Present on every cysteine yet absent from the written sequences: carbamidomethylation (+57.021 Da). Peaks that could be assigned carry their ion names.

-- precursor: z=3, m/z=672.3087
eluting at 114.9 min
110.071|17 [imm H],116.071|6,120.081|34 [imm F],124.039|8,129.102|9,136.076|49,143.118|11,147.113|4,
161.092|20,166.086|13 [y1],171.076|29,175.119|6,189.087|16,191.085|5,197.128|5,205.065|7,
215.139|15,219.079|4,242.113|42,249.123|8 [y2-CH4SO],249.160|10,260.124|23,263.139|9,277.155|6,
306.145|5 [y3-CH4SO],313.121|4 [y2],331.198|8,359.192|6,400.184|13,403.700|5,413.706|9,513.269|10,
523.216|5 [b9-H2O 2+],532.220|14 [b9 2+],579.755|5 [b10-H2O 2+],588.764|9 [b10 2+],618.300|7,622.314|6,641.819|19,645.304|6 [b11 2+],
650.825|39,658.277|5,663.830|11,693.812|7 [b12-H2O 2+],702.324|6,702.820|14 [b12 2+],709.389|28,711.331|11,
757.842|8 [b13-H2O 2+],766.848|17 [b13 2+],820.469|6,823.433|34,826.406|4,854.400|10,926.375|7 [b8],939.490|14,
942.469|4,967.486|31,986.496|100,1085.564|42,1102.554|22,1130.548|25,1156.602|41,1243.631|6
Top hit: EGSSHNWQHIIDQIGM[Oxidation]F (prob. 0.90)
Modifications: oxidation on M16 | Elemental formula: C88H127N25O28S | Calculated monoisotopic mass: 2013.9003 Da | Mass error: +2.0 ppm | Backbone bonds with an ion: 8 of 16 | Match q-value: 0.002 | Taxon: Bos taurus | Order not fixed by the main ion series: E1-Q8, I14-G15

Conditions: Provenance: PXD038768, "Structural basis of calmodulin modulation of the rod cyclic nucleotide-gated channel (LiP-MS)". The sample was prepared from Bos taurus. Recorded for this sample: material: rod outer segment membranes. The proteins underwent trypsin digestion. Instrument = Orbitrap Exploris 480; fragmentation = HCD.